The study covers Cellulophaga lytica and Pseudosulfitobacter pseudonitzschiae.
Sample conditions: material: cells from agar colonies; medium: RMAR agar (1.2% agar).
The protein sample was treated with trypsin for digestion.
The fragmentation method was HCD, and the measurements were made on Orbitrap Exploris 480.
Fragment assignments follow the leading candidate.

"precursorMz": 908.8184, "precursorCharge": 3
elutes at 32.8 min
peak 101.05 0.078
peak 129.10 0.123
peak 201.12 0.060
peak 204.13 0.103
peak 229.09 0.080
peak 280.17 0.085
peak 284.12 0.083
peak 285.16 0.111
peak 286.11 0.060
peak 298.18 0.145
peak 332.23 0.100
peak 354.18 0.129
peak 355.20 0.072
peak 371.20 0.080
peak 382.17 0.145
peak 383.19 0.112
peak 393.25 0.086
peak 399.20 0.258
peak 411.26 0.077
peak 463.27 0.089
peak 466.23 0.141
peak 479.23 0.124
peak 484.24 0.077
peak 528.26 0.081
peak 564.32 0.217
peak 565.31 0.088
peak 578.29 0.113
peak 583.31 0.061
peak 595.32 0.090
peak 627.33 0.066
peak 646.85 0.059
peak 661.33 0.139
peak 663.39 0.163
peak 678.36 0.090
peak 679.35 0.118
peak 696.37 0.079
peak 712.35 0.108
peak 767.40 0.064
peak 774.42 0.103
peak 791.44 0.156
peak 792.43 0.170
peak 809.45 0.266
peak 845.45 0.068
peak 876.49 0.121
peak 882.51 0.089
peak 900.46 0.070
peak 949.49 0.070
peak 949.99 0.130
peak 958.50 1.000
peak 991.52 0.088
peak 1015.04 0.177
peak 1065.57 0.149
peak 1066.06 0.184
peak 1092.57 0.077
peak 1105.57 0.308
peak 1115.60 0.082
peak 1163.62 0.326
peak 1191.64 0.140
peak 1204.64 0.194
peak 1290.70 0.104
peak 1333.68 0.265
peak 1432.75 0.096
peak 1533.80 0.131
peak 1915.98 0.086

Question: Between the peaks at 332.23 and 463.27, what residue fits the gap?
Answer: Taking the difference yields 131.04, in agreement with methionine (M), residue mass 131.04.

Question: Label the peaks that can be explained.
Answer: y2 +GK (204.13) | y3 +K (332.23) | y4 +M (463.27) | y5 +T (564.32) | y6 +V (663.39) | y8 +NV (876.49) | y9 +D (991.52) | y10 +N (1105.57) | y11 +V (1204.64) | y12 +E (1333.68) | y13 +V (1432.75) | y14 +T (1533.80) | y14^2+ (767.40) | y16^2+ +GV (845.45) | y18 +PE (1915.98) | y18^2+ (958.50) | y19^2+ +I (1015.04) | y20^2+ +T (1065.57) | y22^2+ +PV (1163.62) | b3 +IGN (285.16) | b4 +N (399.20) | b6 +PV (595.32) | b7 +T (696.37) | b8 +I (809.45) | b11 +PEG (1092.57) | b12 +V (1191.64) | y1-18 (129.10) | y18-18^2+ (949.49) | y18-17^2+ (949.99) | b4-17 (382.17) | b5-17 (479.23) | b6-17 (578.29) | b7-18 (678.36) | b7-17 (679.35) | b8-18 (791.44) | b8-17 (792.43) | a4 (371.20) | VT internal (201.12) | NN internal (229.09) | PVT-18 internal (280.17) | PEG internal (284.12) | GNN internal (286.11) | PVT internal (298.18) | PEGV internal (383.19) | PVTI internal (411.26) | PEGVT internal (484.24) | PEGVTV internal (583.31)

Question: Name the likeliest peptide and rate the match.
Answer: IGNNPVTIPEGVTVEVNDNVVTMKGK (0.99)

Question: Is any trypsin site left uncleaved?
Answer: Missed after K24; count 1.